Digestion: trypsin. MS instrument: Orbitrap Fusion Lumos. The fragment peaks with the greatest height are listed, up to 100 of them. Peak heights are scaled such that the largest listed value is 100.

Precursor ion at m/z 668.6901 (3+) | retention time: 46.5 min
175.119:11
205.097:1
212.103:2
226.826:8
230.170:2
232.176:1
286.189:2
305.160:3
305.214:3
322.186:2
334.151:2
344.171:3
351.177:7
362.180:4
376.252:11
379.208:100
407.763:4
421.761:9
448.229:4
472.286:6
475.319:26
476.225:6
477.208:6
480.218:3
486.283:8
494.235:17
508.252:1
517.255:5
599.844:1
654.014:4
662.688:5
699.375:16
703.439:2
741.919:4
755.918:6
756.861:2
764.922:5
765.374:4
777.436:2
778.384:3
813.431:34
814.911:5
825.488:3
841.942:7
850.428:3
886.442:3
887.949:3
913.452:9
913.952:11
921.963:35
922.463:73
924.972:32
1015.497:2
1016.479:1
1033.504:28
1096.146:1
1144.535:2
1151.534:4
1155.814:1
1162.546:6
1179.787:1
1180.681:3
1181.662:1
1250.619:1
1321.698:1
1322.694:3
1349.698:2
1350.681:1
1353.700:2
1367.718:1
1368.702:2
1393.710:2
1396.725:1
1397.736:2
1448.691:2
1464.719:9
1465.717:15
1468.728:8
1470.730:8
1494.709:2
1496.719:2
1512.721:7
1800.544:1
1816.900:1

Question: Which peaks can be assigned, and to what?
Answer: 175.119 y1 +R; 322.186 y2 +F; 379.208 y3 +G; 494.235 y4 +N[Deamidated]; 778.384 y7 +GNI; 1033.504 y10 +PGT; 517.255 y10²⁺; 1162.546 y11 +E; 765.374 y14²⁺ +PNR; 814.911 y15²⁺ +V; 376.252 b1 +[TMTpro]-A; 475.319 b2 +V; 421.761 b5²⁺ +PNR; 486.283 b6²⁺ +E; 1397.736 b11; 699.375 b11²⁺; 755.918 b12²⁺ +I; 813.431 b13²⁺ +N[Deamidated]; 841.942 b14²⁺ +G; 305.160 y2-NH3; 362.180 y3-NH3; 476.225 y4-H2O; 477.208 y4-NH3; 1015.497 y10-H2O; 1016.479 y10-NH3; 508.252 y10-H2O²⁺; 1144.535 y11-H2O; 1512.721 y14-NH3; 756.861 y14-NH3²⁺; 825.488 b5-NH3; 662.688 precursor-H2O³⁺; 205.097 int GF; 212.103 int PN; 305.214 cleaved tag

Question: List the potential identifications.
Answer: [TMTpro]-AVPNREPGTGNIN[Deamidated]GFR, probability 99%

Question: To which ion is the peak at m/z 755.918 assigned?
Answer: m/z 755.918 is due to b12²⁺, that is, the first 12 residues (AVPNREPGTGNI), charge 2+.